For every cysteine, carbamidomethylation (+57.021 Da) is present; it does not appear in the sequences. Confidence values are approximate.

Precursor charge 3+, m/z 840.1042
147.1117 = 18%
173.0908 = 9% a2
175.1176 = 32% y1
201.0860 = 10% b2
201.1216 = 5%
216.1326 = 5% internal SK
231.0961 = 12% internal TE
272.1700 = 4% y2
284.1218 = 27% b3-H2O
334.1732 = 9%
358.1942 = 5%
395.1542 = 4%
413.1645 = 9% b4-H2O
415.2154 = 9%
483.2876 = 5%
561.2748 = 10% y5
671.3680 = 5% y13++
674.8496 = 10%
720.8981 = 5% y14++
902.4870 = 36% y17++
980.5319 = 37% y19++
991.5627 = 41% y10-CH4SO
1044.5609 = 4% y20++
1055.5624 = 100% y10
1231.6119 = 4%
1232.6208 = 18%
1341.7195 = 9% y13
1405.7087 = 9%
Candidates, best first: {"EATEQGVSYLVASKPVANIAAM(ox)PR": "85%"}
Modifications: oxidation on M22; Elemental formula: C109H180N30O36S; Precursor error: +0.4 ppm; Residues the ladder does not order: E1-A2, T3-E4, G6-V7, S8-L10, A12-K14, P15-I19, A20-M22

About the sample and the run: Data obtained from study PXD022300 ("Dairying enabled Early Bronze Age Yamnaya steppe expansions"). Sample details: organism: Homo sapiens; material: dental calculus (ancient). Peptides were generated by digestion with trypsin. Recorded on Q Exactive HF.